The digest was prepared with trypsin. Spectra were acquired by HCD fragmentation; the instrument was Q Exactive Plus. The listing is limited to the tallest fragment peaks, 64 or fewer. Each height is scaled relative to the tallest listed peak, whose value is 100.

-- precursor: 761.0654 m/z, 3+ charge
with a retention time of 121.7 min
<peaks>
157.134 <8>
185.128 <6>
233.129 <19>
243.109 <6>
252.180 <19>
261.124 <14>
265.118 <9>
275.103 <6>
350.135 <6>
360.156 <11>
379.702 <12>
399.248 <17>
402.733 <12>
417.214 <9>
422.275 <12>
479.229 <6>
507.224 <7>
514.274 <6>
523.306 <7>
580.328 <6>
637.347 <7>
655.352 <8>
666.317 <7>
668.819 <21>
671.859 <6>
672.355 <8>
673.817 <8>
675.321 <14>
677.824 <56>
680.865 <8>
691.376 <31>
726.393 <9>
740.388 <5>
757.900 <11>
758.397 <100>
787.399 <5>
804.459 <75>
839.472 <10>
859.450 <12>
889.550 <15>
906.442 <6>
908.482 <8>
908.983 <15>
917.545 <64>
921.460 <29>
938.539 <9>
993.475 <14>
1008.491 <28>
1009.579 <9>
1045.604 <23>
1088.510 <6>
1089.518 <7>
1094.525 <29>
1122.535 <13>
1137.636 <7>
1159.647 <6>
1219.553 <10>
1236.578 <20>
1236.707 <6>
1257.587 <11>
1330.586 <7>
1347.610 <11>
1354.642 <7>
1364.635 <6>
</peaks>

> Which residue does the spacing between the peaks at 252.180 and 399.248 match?
A difference of 147.068 is observed; it matches phenylalanine (F), residue mass 147.068.

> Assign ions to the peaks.
m/z 252.180: y2
m/z 399.248: y3
m/z 514.274: y4
m/z 758.397: y6
m/z 379.702: y6(2+)
m/z 921.460: y7
m/z 1008.491: y8
m/z 1122.535: y9
m/z 1236.578: y10
m/z 1364.635: y11
m/z 185.128: b2
m/z 422.275: b4
m/z 691.376: b7
m/z 804.459: b8
m/z 402.733: b8(2+)
m/z 917.545: b9
m/z 1045.604: b10
m/z 523.306: b10(2+)
m/z 1159.647: b11
m/z 580.328: b11(2+)
m/z 637.347: b12(2+)
m/z 680.865: b13(2+)
m/z 740.388: y6-H2O
m/z 1219.553: y10-NH3
m/z 1347.610: y11-NH3
m/z 673.817: y11-H2O(2+)
m/z 787.399: y13-NH3(2+)
m/z 671.859: b13-H2O(2+)
m/z 672.355: b13-NH3(2+)
m/z 157.134: a2
m/z 889.550: a9
m/z 233.129: YP-CO internal
m/z 243.109: QN internal
m/z 261.124: YP internal
m/z 360.156: PFD internal
m/z 507.224: PFDF internal

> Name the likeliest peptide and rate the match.
ALAR(+10.01)PGDLIQNNSYPFDFPK(+8.01)
Estimated probability: 99%

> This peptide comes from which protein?
Vacuolar protein sorting-associated protein 26 (Vps26, Q9W552), residues 91 to 110.

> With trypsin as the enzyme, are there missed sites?
Missed sites: 0.